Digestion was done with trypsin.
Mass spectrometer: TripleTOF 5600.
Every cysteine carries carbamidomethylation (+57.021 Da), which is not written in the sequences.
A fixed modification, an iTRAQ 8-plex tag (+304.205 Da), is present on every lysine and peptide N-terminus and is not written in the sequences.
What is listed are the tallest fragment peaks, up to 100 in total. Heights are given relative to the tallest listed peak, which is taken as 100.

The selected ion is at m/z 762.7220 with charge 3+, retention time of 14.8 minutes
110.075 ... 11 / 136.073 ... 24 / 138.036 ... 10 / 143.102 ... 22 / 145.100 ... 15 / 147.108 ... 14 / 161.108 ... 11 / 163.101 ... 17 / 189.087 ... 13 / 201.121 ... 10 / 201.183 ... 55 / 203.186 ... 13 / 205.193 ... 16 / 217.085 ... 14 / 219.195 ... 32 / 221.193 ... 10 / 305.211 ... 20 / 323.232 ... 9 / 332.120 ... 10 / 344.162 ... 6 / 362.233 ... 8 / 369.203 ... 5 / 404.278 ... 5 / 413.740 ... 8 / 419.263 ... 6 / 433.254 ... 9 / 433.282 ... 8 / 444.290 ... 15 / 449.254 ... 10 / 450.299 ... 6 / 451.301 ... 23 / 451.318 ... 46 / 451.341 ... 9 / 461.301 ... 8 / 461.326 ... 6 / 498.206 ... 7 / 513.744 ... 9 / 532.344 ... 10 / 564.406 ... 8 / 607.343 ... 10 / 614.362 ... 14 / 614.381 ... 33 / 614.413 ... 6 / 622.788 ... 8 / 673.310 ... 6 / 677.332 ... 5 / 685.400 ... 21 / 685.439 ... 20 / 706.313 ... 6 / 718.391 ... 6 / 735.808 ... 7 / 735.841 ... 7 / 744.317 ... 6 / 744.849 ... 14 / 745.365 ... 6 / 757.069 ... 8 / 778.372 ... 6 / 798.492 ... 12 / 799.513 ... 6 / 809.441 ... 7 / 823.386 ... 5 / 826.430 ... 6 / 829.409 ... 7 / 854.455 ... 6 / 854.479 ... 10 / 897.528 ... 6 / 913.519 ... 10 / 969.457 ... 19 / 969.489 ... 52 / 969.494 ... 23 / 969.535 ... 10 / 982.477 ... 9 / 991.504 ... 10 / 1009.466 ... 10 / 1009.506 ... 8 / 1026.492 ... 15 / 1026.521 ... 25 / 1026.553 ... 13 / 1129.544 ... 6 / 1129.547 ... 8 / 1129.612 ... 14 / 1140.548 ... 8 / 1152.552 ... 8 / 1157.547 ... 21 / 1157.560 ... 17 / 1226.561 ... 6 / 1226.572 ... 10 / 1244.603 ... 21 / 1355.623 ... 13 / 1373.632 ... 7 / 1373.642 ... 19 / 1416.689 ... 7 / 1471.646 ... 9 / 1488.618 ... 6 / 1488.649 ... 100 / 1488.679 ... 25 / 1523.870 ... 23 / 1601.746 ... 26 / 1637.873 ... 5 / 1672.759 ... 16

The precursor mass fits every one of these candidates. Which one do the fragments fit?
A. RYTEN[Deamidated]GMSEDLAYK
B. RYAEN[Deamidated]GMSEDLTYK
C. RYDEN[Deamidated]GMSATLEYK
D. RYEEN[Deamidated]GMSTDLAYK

The answer is RYTEN[Deamidated]GMSEDLAYK, option A.

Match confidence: almost certain
Interpreted peaks:
- 136.073: imm. Y
- 305.211: whole tag
- 451.318: y1
- 607.343: b2-NH3
- 614.381: y2
- 622.788: b8(2+)
- 735.841: b10-H2O(2+)
- 798.492: y4
- 823.386: y12-NH3(2+)
- 854.479: b4
- 913.519: y5
- 969.494: b5
- 1009.506: b6-NH3
- 1026.521: b6
- 1129.612: y7
- 1140.548: b7-NH3
- 1157.560: b7
- 1226.572: b8-H2O
- 1244.603: b8
- 1355.623: b9-H2O
- 1373.632: b9
- 1471.646: b10-NH3
- 1488.649: b10
- 1601.746: b11
- 1672.759: b12